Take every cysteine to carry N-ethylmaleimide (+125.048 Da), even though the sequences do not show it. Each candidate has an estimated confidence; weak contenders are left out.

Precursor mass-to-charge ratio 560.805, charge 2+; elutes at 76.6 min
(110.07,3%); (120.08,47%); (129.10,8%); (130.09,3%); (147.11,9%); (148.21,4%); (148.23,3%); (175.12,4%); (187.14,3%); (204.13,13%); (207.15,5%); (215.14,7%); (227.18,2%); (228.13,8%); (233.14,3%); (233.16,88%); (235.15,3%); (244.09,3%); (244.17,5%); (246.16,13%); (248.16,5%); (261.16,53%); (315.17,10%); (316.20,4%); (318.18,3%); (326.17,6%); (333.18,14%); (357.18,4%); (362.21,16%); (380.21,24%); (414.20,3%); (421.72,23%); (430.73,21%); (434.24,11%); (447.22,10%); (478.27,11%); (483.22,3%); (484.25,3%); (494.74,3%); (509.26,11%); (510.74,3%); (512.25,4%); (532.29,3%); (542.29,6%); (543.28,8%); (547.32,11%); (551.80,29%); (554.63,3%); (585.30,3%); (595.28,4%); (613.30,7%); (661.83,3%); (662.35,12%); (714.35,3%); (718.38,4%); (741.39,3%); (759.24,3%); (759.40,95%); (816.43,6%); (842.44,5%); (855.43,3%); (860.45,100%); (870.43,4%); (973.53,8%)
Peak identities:
- 147.11: y1+ +K
- 248.16: y2+ +T
- 434.24: y3+ +W
- 547.32: y4+ +L
- 662.35: y5+ +D
- 759.40: y6+ +P
- 380.21: y6++
- 860.45: y7+ +T
- 430.73: y7++
- 973.53: y8+ +L
- 261.16: b2+ +FL
- 362.21: b3+ +T
- 129.10: y1-H2O+
- 130.09: y1-NH3+
- 741.39: y6-H2O+
- 842.44: y7-H2O+
- 421.72: y7-H2O++
- 478.27: y8-H2O++
- 233.16: a2+
- 551.80: precursor-H2O++
- 187.14: internal-LT-CO
- 215.14: internal-LT
- 326.17: internal-PDL
- 512.25: internal-PDLW
- 613.30: internal-PDLWT
- 120.08: Imm-F
Suggested sequence: FLTPDLWTK
Est. probability: 99%
Modifications: none
Elemental formula: C55H81N11O14
Theoretical neutral mass: 1119.5964 Da
Bonds covered: 8 of 8
Protein match: Small ribosomal subunit protein uS5 (FGENESH: predicted gene_3.548, A0A061AXW8)
Position in protein: 227-235
Organism: Rhodotorula toruloides

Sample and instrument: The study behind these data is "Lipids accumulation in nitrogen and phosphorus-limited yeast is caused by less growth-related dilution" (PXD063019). The study covers Yarrowia lipolytica and Rhodotorula toruloides. Conditions of this sample: strain: IFO0880; material: cells; method: label-free data-dependent acquisition, Orbitrap Fusion Lumos. Digestion was done with trypsin. Fragmentation was done with HCD.